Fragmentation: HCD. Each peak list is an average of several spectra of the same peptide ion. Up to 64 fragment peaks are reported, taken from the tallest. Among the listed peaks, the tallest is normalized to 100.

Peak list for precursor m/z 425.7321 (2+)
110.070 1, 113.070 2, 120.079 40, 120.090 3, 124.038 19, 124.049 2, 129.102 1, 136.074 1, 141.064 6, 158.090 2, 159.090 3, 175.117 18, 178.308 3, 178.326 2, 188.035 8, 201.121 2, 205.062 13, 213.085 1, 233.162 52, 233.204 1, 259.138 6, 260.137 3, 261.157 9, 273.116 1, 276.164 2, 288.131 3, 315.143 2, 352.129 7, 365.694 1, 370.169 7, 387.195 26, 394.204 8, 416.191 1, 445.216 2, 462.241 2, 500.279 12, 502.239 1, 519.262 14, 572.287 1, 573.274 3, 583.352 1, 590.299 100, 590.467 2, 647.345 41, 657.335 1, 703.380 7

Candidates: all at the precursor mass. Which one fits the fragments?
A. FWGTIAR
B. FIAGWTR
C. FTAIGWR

Best fit: B

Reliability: very strong, 99%
Ion assignments: 590.299 -> y5; 233.162 -> a2; 120.079 -> Imm-F; 175.117 -> y1; 519.262 -> y4; 261.157 -> b2; 703.380 -> y6; 259.138 -> y2-17; 573.274 -> y5-17; 288.131 -> int WT; 159.090 -> Imm-W; 260.137 -> y4^2; 445.216 -> y3-17; 276.164 -> y2; 158.090 -> y1-17; 315.143 -> int AGW; 462.241 -> y3; 572.287 -> y5-18; 502.239 -> y4-17; 416.191 -> int AGWT